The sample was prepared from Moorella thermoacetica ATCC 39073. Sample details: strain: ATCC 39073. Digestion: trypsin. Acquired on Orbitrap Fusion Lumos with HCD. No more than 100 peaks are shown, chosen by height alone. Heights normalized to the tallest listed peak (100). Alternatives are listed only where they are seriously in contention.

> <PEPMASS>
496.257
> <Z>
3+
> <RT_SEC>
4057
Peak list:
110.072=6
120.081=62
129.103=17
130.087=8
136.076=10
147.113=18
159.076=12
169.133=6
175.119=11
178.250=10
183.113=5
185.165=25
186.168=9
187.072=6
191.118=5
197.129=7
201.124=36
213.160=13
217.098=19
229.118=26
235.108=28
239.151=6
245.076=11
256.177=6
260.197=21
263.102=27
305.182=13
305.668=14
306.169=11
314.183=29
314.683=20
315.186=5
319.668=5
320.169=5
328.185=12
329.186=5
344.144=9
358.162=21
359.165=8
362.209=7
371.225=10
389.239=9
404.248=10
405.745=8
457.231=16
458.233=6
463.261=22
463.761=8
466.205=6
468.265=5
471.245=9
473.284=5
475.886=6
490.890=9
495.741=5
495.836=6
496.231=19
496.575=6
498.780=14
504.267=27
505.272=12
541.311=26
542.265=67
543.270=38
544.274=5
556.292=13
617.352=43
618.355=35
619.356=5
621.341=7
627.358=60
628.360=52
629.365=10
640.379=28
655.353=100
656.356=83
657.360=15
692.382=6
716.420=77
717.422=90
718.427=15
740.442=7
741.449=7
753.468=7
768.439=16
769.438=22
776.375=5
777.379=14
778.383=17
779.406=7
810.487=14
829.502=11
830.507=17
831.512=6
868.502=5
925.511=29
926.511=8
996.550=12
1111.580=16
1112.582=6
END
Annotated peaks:
mz,ion
147.11,y1
305.18,y3
404.25,y4
541.31,y5
640.38,y6
753.47,y7
810.49,y8
405.75,y8++
925.51,y9
463.26,y9++
996.55,y10
498.78,y10++
1111.58,y11
556.29,y11++
263.10,b2
542.27,b10++
129.10,y1-H2O
130.09,y1-NH3
201.12,y2-NH3
235.11,a2
344.14,int. DID
110.07,imm. H
120.08,imm. F
463.76,y9++ isotope
926.51,y9 isotope
1112.58,y11 isotope
Assignment: FDIDAN[Deamidated]GIVHVSAK (99%)
Modifications: deamidation on N6
Formula: C66H103N17O22
Theoretical neutral mass: 1485.7464 Da
Intensity explained: 28%
Cleavages seen: 11 of 13
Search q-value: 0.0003
Precursor neutral mass: 1485.749 Da
Residues the ladder does not order: F1-D2, S12-A13